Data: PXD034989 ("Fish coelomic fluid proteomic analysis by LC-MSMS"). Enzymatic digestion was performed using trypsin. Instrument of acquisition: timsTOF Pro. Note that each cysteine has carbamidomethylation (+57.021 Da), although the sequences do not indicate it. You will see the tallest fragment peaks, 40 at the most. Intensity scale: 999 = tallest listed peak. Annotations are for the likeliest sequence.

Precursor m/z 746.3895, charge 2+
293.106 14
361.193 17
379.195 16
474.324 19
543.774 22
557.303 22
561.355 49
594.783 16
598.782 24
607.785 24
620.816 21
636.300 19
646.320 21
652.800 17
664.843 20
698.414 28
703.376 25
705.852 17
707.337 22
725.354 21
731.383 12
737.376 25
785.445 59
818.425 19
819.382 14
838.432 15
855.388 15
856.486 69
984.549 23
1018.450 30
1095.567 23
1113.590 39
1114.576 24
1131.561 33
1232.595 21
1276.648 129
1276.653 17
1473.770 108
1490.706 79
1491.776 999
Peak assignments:
474.324  y4
561.355  y5 +S
698.414  y6 +H
785.445  y7 +S
856.486  y8 +A
984.549  y9 +Q
1113.590  y10 +E
557.303  y10++
1276.653  y11 +Y
379.195  b3 +SKY
636.300  b5 +EQ
707.337  b6 +A
1018.450  b9 +SHS
1131.561  b10 +L
1232.595  b11 +T
1095.567  y10-H2O
361.193  b3-H2O
607.785  b11-H2O++
737.376  precursor-H2O++
1491.776  precursor
First choice: SKYEQASHSLTIK - confident
Modifications: none | Precursor error: -5.7 ppm | Bond coverage: 10 of 12 | Stretches of unproven order: S1-K2, I12-K13